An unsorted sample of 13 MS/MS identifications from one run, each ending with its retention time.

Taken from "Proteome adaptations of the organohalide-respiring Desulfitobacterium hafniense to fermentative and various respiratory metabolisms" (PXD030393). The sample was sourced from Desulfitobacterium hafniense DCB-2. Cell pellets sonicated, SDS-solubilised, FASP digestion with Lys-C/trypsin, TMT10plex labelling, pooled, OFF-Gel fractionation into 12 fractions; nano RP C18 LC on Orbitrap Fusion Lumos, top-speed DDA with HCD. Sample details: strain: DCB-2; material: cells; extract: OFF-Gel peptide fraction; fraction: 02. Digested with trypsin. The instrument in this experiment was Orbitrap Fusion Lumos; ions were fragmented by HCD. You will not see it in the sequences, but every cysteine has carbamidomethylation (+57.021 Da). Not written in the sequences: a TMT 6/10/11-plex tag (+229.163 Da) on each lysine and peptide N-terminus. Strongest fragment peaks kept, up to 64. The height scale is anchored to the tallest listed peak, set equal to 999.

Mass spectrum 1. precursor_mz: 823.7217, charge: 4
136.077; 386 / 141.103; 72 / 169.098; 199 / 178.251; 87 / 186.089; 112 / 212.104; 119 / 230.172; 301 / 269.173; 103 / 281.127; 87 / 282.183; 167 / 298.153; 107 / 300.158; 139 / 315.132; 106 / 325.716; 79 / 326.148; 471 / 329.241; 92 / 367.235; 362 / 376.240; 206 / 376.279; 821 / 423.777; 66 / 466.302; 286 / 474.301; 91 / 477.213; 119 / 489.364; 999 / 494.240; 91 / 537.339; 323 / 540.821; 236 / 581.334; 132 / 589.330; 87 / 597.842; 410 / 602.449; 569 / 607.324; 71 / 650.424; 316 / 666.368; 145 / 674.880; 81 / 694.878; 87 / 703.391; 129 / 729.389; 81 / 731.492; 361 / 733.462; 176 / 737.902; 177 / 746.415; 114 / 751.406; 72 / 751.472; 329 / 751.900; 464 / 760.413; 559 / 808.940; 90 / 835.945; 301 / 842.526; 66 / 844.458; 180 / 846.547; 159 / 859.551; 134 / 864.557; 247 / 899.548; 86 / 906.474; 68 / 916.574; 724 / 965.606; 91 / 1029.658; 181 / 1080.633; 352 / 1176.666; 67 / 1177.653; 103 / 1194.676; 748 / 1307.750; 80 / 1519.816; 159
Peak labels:
  136.077 immonium Y
  141.103 int PA-CO
  169.098 int PA
  186.089 int GQ
  212.104 int NP
  230.172 tag ion
  269.173 b3++
  282.183 int PAI
  300.158 int LAD
  315.132 int GQE
  325.716 b4++
  326.148 int NPGG
  329.241 b1
  367.235 b5-H2O++
  376.240 b5++
  376.279 y1
  423.777 b6-H2O++
  466.302 b2
  474.301 b7-H2O++
  489.364 y2
  494.240 int PGGNPA
  537.339 b3
  540.821 b8++
  581.334 int PAILAD
  589.330 b9-NH3++
  597.842 b9++
  602.449 y3
  650.424 b4
  666.368 b11-NH3++
  674.880 b11++
  694.878 b12-NH3++
  703.391 b12++
  731.492 y4
  733.462 b5-H2O
  751.406 b13-H2O++
  751.472 b5
  751.900 b13-NH3++
  760.413 b13++
  808.940 b14++
  835.945 b15-NH3++
  842.526 y5-NH3
  844.458 b15++
  846.547 b6-H2O
  859.551 y5
  864.557 b6
  899.548 y6-NH3
  916.574 y6
  965.606 b7
  1029.658 y7
  1080.633 b8
  1176.666 b9-H2O
  1177.653 b9-NH3
  1194.676 b9
  1307.750 y9
  1519.816 b13
Suggested sequence: VHALTITDNPGGNPAILADYLGQEILK
Confidence: very high, 99%
Other possibilities: nothing close
RT (min): 120.9

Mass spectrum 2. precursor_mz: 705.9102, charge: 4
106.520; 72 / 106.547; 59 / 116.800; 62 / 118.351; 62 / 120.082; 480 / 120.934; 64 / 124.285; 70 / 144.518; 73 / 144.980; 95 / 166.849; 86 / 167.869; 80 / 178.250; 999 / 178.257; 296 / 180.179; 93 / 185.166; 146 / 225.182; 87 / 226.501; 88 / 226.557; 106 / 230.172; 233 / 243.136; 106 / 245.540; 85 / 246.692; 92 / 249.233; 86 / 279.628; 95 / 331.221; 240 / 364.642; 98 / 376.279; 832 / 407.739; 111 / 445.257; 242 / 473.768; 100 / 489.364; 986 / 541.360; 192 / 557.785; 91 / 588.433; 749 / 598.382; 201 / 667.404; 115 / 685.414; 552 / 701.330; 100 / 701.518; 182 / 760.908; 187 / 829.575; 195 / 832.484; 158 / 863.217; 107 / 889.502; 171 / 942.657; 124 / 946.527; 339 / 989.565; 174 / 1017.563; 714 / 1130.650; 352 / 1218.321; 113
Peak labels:
  120.082 immonium F
  230.172 tag ion
  243.136 int LE
  331.221 b1
  376.279 y1
  489.364 y2
  541.360 b3
  588.433 y3
  598.382 b4
  667.404 b5-H2O
  685.414 b5
  701.518 y4
  829.575 y6
  832.484 b6
  889.502 b7
  942.657 y7
  946.527 b8
  989.565 a9
  1017.563 b9
  1130.650 b10
Suggested sequence: TPLGSFGGALENFTGAELGAIVIK
Confidence: very high, 99%
Other possibilities: nothing close
RT (min): 127.1

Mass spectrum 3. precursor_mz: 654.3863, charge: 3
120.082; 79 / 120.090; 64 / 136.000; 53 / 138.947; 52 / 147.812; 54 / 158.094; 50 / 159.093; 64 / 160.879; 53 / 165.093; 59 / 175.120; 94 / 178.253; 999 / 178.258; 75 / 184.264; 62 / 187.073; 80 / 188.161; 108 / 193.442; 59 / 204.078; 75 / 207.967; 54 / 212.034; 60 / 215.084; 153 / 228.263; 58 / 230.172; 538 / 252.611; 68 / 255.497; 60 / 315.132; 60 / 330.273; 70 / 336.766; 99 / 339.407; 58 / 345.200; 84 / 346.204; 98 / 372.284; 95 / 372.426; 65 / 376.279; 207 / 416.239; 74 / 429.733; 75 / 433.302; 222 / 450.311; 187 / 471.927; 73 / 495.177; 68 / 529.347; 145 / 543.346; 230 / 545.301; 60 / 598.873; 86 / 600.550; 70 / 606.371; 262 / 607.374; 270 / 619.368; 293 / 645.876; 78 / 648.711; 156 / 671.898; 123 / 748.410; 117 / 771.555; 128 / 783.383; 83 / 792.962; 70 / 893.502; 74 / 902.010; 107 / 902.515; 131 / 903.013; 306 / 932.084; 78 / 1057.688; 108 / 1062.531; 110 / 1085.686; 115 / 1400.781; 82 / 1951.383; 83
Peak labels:
  230.172 tag ion
  315.132 int QGE
  376.279 y1
  429.733 y6-H2O++
  433.302 y2
  450.311 b4++
  543.346 b6++
  607.374 b7++
  619.368 y4
  648.711 prec-NH3+++
  671.898 b8++
  748.410 y5
  771.555 b3
  1057.688 a6
  1062.531 y8
  1085.686 b6
Suggested sequence: KLAQGEQEGEGK
Confidence: very high, 99%
Other possibilities: nothing close
RT (min): 57.6

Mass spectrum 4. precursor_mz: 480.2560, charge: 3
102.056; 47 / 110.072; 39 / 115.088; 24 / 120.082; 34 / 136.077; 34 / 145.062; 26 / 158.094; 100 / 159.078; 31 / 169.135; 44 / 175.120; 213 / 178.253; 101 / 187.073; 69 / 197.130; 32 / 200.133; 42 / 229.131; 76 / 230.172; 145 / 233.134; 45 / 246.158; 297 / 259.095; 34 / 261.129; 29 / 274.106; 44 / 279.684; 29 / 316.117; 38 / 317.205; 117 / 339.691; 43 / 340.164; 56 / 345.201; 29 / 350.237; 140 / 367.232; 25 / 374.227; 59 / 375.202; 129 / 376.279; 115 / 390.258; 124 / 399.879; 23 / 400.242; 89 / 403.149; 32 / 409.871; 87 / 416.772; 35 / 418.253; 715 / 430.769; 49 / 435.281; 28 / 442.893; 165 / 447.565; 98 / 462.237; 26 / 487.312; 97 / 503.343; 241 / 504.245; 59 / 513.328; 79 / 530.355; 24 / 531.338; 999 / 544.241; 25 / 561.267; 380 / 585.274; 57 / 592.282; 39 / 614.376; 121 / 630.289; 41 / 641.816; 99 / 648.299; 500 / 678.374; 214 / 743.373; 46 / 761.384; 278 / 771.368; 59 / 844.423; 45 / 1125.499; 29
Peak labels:
  102.056 immonium E
  145.062 int SG
  158.094 y1-NH3
  159.078 int GE-CO
  175.120 y1
  187.073 int GE
  229.131 y2-NH3
  230.172 tag ion
  233.134 int IM(+15.99)-CO
  246.158 y2
  259.095 int EE
  261.129 int IM(+15.99)
  274.106 int SGE
  316.117 int GEE
  317.205 b1
  375.202 y3
  390.258 a2
  400.242 b2-H2O
  403.149 int SGEE
  418.253 b2
  503.343 a3
  504.245 y4
  513.328 b3-H2O
  531.338 b3
  544.241 y5-NH3
  561.267 y5
  614.376 b4-CH4SO
  630.289 y6-H2O
  648.299 y6
  678.374 b4
  743.373 y7-H2O
  761.384 y7
  844.423 y8-CH4SO
Suggested sequence: STIM(+15.99)LSGEEAR
Confidence: very high, 99%
Other possibilities: nothing close
RT (min): 65.6

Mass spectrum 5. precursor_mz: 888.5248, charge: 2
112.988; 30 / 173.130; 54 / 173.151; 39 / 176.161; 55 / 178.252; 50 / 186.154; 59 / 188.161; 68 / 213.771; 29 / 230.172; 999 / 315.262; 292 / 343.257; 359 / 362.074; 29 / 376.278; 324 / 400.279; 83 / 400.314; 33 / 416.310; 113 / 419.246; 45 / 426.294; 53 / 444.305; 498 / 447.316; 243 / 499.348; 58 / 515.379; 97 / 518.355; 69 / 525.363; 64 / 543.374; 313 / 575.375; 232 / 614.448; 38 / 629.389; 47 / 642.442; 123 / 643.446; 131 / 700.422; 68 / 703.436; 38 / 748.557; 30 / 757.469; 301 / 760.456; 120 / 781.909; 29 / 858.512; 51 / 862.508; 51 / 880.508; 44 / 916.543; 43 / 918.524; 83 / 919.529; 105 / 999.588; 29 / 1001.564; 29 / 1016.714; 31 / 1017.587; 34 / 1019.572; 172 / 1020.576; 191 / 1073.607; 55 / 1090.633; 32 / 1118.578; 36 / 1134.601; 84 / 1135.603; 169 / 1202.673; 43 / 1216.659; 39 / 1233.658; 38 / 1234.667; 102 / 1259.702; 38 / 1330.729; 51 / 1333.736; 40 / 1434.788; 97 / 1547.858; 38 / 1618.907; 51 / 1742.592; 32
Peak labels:
  230.172 tag ion
  315.262 a1
  343.257 b1
  376.278 y1
  416.310 a2
  426.294 b2-H2O
  444.305 b2
  447.316 y2
  515.379 a3
  518.355 y3
  525.363 b3-H2O
  543.374 b3
  575.375 y4
  614.448 a4
  642.442 b4
  703.436 y5
  757.469 b5
  760.456 y6
  858.512 b6
  918.524 y8
  1001.564 y9-H2O
  1019.572 y9
  1020.576 y9 13C
  1073.607 b9
  1134.601 y10
Suggested sequence: LTVVDTGTGQGAAK
Confidence: very high, 99%
Other possibilities: nothing close
RT (min): 78.0

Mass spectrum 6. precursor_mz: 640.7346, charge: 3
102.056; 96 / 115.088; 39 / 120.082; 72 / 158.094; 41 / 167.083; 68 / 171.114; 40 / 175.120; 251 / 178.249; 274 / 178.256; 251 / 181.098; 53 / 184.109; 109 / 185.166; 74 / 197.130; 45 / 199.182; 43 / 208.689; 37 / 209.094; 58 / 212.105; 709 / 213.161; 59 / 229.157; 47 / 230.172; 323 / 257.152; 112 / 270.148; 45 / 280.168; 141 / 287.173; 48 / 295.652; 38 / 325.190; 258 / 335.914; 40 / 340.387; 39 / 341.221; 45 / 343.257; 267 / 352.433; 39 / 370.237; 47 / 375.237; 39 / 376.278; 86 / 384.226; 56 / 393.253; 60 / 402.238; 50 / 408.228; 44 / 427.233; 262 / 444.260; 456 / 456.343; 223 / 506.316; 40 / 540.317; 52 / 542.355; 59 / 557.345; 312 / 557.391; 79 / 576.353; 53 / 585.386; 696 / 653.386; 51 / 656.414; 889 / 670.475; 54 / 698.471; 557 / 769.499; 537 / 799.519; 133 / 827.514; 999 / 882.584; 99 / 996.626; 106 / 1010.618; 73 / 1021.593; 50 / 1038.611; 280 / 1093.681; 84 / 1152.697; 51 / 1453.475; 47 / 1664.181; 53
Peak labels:
  102.056 immonium E
  158.094 y1-NH3
  175.120 y1
  184.109 int PN-CO
  185.166 int IV-CO
  212.105 int PN
  213.161 int IV
  230.172 tag ion
  270.148 int PTA
  325.190 int PNL
  341.221 int NLI
  343.257 b1
  427.233 y4-NH3
  444.260 y4
  456.343 b2
  540.317 y5-NH3
  557.345 y5
  557.391 a3
  585.386 b3
  656.414 y6
  670.475 a4
  698.471 b4
  769.499 y7
  799.519 a5
  827.514 b5
  882.584 y8
  996.626 y9
  1010.618 a7
  1021.593 b7-NH3
  1038.611 b7
  1093.681 y10
Suggested sequence: LLELEPNLIVLPTAR
Confidence: very high, 99%
Other possibilities: nothing close
RT (min): 122.6

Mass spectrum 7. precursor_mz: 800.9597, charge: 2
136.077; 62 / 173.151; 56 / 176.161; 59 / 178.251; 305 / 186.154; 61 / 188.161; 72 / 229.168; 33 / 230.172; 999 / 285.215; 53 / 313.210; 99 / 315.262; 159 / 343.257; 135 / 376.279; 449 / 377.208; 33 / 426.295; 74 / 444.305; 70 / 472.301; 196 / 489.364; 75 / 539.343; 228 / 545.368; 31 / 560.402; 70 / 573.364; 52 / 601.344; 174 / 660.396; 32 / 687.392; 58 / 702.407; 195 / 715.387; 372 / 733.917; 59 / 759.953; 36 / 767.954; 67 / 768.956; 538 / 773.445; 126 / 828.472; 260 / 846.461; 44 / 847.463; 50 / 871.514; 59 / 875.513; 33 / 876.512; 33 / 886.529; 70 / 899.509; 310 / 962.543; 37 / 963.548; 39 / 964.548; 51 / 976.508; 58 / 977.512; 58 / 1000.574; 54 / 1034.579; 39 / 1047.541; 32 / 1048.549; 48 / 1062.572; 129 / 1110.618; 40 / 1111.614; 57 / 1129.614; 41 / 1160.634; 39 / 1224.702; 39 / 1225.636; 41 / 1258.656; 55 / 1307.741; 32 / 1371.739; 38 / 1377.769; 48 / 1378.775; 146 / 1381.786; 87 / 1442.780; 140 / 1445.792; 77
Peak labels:
  136.077 immonium Y
  230.172 tag ion
  315.262 a1
  343.257 b1
  376.279 y1
  444.305 a2
  472.301 b2
  539.343 y2
  601.344 b3
  687.392 a4
  702.407 y3
  715.387 b4
  773.445 y4
  828.472 b5
  871.514 a6
  886.529 y5
  899.509 b6
  1000.574 y6
  1034.579 a7
  1062.572 b7
  1111.614 y7-H2O
  1129.614 y7
  1225.636 b8
  1258.656 y8
Suggested sequence: LEENLAYYK
Confidence: very high, 99%
Other possibilities: nothing close
RT (min): 88.9

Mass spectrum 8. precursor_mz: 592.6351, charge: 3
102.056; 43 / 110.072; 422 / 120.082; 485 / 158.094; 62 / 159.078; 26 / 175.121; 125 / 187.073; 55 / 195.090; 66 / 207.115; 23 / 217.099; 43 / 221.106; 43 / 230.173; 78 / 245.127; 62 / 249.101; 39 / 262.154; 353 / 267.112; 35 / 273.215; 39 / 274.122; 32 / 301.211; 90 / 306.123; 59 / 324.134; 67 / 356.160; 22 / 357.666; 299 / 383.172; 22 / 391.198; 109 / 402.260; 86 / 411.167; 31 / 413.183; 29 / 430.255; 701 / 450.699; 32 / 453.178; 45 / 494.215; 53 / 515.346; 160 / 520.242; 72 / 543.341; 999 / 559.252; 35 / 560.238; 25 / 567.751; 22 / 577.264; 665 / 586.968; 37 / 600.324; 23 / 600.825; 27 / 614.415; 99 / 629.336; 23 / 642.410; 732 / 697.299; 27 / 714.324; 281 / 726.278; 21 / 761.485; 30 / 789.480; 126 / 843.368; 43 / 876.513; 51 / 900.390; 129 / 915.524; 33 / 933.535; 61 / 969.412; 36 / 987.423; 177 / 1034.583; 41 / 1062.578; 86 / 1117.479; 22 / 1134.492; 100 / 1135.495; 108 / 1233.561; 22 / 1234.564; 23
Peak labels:
  102.056 immonium E
  110.072 immonium H
  120.082 immonium F
  158.094 y1-NH3
  159.078 int GE-CO
  175.121 y1
  187.073 int GE
  195.090 int HG
  230.173 tag ion
  245.127 y2-NH3
  249.101 int EH-H2O
  262.154 y2
  267.112 int EH
  273.215 a1
  301.211 b1
  306.123 int GEH-H2O
  324.134 int GEH
  357.666 y6++
  391.198 y3
  402.260 a2
  411.167 int SGEH
  413.183 y7-H2O++
  430.255 b2
  450.699 y8++
  453.178 int EHGE
  494.215 y9++
  515.346 a3
  520.242 y4
  543.341 b3
  559.252 y5-H2O
  560.238 y5-NH3
  567.751 y10++
  577.264 y5
  600.324 b9++
  600.825 b9++ 13C
  614.415 a4
  642.410 b4
  697.299 y6-NH3
  714.324 y6
  761.485 a5
  789.480 b5
  843.368 y7
  876.513 b6
  900.390 y8
  915.524 b7-H2O
  933.535 b7
  969.412 y9-H2O
  987.423 y9
  1034.583 a8
  1062.578 b8
  1134.492 y10
  1135.495 y10 13C
  1233.561 y11
  1234.564 y11 13C
Suggested sequence: AELVFSGEHGEESR
Confidence: very high, 99%
Other possibilities: nothing close
RT (min): 69.9

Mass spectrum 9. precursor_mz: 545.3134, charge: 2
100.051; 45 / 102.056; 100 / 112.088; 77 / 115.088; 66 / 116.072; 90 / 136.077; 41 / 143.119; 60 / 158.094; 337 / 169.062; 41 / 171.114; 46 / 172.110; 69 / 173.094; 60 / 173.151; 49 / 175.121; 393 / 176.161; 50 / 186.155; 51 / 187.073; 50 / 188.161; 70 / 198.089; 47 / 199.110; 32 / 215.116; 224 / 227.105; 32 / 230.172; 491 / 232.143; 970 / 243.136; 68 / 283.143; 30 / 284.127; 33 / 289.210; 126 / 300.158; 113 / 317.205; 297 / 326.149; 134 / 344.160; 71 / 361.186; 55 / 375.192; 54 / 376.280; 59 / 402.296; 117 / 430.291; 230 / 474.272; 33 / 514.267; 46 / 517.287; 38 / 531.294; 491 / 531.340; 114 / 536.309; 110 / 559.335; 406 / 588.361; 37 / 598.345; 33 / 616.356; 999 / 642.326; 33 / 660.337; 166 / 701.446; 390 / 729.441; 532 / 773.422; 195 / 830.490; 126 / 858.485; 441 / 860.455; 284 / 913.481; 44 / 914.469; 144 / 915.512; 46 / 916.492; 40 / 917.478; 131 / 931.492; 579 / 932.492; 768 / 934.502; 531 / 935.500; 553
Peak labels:
  102.056 immonium E
  112.088 immonium R-NH3
  143.119 int GL-CO
  158.094 y1-NH3
  169.062 int EG-H2O
  171.114 int GL
  175.121 y1
  187.073 int EG
  215.116 y2-NH3
  230.172 tag ion
  232.143 y2
  243.136 int LE
  289.210 a1
  300.158 int LEG
  317.205 b1
  344.160 y3-NH3
  361.186 y3
  402.296 a2
  430.291 b2
  474.272 y4
  514.267 y5-NH3
  531.294 y5
  531.340 a3
  536.309 prec-H2O++
  559.335 b3
  588.361 a4
  598.345 b4-H2O
  616.356 b4
  642.326 y6-H2O
  660.337 y6
  701.446 a5
  729.441 b5
  773.422 y7
  830.490 a6
  858.485 b6
  915.512 b7
Suggested sequence: SLEGLEGR
Confidence: very high, 99%
Other possibilities: nothing close
RT (min): 68.6

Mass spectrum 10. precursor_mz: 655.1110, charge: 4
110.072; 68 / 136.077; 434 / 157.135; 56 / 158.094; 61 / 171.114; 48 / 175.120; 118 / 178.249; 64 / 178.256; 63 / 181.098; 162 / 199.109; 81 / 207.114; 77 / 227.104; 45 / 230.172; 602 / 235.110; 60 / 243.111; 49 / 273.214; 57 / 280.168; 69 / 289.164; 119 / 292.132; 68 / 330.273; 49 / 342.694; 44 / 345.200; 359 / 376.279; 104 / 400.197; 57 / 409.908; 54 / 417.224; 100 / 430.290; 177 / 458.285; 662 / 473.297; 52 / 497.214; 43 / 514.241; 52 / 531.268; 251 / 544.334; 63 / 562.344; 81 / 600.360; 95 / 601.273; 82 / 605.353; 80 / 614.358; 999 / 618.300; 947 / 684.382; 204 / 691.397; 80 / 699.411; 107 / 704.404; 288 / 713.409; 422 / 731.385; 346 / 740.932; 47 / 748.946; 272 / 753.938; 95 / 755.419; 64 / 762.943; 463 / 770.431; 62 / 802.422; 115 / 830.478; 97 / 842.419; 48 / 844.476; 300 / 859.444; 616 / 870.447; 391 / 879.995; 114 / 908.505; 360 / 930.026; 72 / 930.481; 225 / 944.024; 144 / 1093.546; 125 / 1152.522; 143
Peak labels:
  136.077 immonium Y
  158.094 y1-NH3
  171.114 int PT-CO
  175.120 y1
  181.098 int PT-H2O
  199.109 int PT
  207.114 int YA-CO
  227.104 int PE
  230.172 tag ion
  235.110 int YA
  243.111 int NQ
  289.164 y3
  292.132 int YAG
  345.200 b1
  400.197 y4-NH3
  417.224 y4
  430.290 a2
  458.285 b2
  473.297 int DK
  514.241 y5-NH3
  531.268 y5
  544.334 int ADK
  601.273 y6-NH3
  605.353 b7-H2O++
  614.358 b7++
  618.300 y6
  684.382 b4
  704.404 b9-H2O++
  713.409 b9++
  731.385 y7
  753.938 b10-H2O++
  755.419 b5
  762.943 b10++
  770.431 int PEADK
  802.422 y8
  842.419 y9-NH3
  844.476 b11++
  859.444 y9
  870.447 b6
  879.995 b12++
  908.505 b13++
  930.481 y10
  944.024 b14++
  1093.546 y11
Suggested sequence: DIPEADKPTVYAGAISNQGGR
Confidence: very high, 99%
Other possibilities: nothing close
RT (min): 81.0

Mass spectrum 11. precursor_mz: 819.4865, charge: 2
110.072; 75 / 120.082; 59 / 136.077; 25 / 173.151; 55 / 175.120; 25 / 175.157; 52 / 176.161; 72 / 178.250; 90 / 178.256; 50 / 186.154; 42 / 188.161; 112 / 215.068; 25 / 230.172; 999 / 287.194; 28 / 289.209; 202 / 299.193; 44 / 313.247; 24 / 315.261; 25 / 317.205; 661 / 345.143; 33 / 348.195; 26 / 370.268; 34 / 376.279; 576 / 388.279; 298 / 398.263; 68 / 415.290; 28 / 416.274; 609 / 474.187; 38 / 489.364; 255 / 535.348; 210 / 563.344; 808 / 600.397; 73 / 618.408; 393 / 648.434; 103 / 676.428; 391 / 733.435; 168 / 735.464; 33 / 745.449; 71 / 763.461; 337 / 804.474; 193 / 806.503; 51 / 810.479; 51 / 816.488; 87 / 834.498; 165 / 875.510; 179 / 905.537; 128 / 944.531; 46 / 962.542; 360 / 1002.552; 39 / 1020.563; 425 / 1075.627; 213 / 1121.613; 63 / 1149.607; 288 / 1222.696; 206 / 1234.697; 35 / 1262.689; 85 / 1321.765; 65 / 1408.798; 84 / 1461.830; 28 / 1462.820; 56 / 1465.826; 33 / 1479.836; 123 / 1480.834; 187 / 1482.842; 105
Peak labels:
  120.082 immonium F
  230.172 tag ion
  289.209 a1
  317.205 b1
  345.143 int SAAD
  348.195 int FLS
  376.279 y1
  388.279 a2
  398.263 b2-H2O
  416.274 b2
  489.364 y2
  535.348 a3
  563.344 b3
  600.397 y3-H2O
  618.408 y3
  648.434 a4
  676.428 b4
  733.435 y4
  735.464 a5
  745.449 b5-H2O
  763.461 b5
  804.474 y5
  806.503 a6
  810.479 prec-H2O++
  816.488 b6-H2O
  834.498 b6
  875.510 y6
  905.537 b7
  944.531 y7-H2O
  962.542 y7
  1002.552 b8-H2O
  1020.563 b8
  1075.627 y8
  1121.613 a9
  1149.607 b9
  1222.696 y9
  1234.697 a10
  1262.689 b10
  1321.765 y10
Suggested sequence: SVFLSAADEIK
Confidence: very high, 99%
Other possibilities: nothing close
RT (min): 98.8

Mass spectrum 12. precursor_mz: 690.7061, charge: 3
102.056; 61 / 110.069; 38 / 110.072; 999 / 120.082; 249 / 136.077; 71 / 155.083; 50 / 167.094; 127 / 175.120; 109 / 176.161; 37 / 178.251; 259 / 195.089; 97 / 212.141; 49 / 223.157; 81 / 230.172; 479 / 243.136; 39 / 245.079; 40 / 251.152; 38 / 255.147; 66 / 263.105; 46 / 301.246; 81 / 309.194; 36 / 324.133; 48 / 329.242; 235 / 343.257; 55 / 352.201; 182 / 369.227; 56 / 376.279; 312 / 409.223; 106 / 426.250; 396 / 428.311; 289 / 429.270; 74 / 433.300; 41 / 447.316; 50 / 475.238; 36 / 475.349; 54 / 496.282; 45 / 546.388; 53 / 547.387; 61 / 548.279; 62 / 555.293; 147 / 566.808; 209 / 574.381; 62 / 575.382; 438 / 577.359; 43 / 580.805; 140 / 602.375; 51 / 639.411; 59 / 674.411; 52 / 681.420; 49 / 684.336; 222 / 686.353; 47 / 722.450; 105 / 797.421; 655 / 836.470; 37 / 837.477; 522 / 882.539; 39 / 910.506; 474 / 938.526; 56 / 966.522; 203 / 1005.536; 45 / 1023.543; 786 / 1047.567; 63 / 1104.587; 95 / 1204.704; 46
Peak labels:
  102.056 immonium E
  110.072 immonium H
  120.082 immonium F
  155.083 int GP
  167.094 int GH-CO
  175.120 y1
  195.089 int GH
  223.157 int HI-CO
  230.172 tag ion
  243.136 int IE
  245.079 int DE
  251.152 int HI
  255.147 y2-NH3
  263.105 int FD
  301.246 a1
  324.133 int EGH
  329.242 b1
  352.201 y3-NH3
  369.227 y3
  409.223 y4-NH3
  426.250 y4
  428.311 b2
  547.387 a3
  555.293 y5
  575.382 b3
  580.805 b8++
  684.336 y6
  722.450 b4
  797.421 y7
  837.477 b5
  910.506 y8
  938.526 a6
  966.522 b6
  1005.536 b7-H2O
  1023.543 b7
  1047.567 y9
  1104.587 y10
Suggested sequence: VVFFDEGHIIEEGPPR
Confidence: very high, 99%
Other possibilities: nothing close
RT (min): 97.0

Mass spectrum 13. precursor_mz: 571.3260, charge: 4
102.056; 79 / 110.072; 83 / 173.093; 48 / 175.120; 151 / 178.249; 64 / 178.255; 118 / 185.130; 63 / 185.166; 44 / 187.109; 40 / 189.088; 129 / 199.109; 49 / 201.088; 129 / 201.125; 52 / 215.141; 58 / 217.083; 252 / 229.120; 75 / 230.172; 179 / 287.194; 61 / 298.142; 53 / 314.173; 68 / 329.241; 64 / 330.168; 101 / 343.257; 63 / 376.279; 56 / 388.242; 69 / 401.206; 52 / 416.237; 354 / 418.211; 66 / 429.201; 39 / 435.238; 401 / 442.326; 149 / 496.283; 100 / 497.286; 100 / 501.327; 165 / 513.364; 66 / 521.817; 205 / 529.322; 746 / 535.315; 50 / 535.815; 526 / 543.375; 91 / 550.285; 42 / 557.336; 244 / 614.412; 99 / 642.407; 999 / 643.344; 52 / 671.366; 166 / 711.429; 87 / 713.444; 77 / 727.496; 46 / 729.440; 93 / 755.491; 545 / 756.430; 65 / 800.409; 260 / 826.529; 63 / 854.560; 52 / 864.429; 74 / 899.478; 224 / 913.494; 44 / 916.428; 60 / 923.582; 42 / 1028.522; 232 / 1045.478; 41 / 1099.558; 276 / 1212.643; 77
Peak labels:
  102.056 immonium E
  110.072 immonium H
  173.093 int AE-CO
  175.120 y1
  185.130 int LA
  187.109 int VS
  189.088 int SE-CO
  201.088 int AE
  201.125 int EV-CO
  217.083 int SE
  229.120 int EV
  230.172 tag ion
  287.194 b1
  314.173 int ELA
  330.168 int SEL
  388.242 a2
  401.206 int SELA
  416.237 b2
  418.211 y3-NH3
  429.201 int AEVE
  435.238 y3
  501.327 a3
  529.322 b3
  550.285 y9++
  614.412 a4
  642.407 b4
  671.366 y5
  727.496 a5
  755.491 b5
  800.409 y6
  854.560 b6
  899.478 y7
  923.582 b7-H2O
  1028.522 y8
  1099.558 y9
  1212.643 y10
Suggested sequence: GEILLVSELAEVEVHPYR
Confidence: very high, 99%
Other possibilities: nothing close
RT (min): 116.6